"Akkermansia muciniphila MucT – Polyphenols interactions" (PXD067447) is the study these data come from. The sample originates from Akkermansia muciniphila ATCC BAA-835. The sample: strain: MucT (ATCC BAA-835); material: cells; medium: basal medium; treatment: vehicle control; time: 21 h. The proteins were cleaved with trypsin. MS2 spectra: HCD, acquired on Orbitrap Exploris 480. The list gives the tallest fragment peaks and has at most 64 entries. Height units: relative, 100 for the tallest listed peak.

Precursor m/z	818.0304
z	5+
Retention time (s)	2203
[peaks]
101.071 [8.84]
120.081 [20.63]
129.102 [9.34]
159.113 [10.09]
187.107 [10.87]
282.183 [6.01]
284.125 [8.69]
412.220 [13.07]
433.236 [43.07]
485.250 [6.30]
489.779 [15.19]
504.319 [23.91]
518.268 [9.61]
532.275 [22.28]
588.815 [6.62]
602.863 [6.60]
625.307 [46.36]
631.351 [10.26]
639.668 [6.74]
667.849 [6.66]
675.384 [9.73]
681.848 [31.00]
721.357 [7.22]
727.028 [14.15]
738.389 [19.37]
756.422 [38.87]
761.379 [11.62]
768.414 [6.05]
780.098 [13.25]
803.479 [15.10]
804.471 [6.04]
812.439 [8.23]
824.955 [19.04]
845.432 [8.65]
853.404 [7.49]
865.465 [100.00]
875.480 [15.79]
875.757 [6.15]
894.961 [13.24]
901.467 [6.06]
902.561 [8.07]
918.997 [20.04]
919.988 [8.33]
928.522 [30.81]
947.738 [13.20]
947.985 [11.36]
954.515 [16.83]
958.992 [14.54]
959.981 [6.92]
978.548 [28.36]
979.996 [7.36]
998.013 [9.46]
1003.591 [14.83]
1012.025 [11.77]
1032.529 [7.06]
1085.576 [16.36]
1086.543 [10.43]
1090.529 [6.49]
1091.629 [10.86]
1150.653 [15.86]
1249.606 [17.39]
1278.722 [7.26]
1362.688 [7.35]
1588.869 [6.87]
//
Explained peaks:
mz,ion
504.32,y4
803.48,y7
902.56,y8
1003.59,y9
1150.65,y10
1278.72,y11
675.38,y12^2
824.96,y15^2
875.48,y16^2
919.00,y17^2
954.52,y18^2
1012.03,y19^2
1085.58,y20^2
187.11,b2
485.25,b9^2
845.43,b16^2
894.96,b17^2
958.99,b18^2
639.67,b18^3
1032.53,b19^2
727.03,b20^3
129.10,y1-18
631.35,y11-17^2
282.18,b3-18
159.11,a2
101.07,imm Q
120.08,imm F
Candidate sequences:
1. VSLSTDKHTVSGKDFSVQFDASTGELAQFTVNGKPLFK, fairly high
Mods: none; Precursor mass error: +10.0 ppm; Intensity explained: 36%; Source protein: beta-galactosidase (Amuc_0824, B2UQC2); Residues: 795-832; Species: Akkermansia muciniphila; Precursor neutral mass: 4085.116 Da; Residues the ladder does not order: V1-S2, L3-T9, V10-S16, G24-L26, N32-K34, P35-K38
Another precursor seems to contribute: DAPGEKPSAPIADLILPHLGANTR (3+, m/z 818.45): b3 284.13, y5 518.27, y7 768.41, b9 853.40, y8 865.47, y9 978.55, y10 1091.63, b13 1249.61, b14 1362.69, b16 1588.87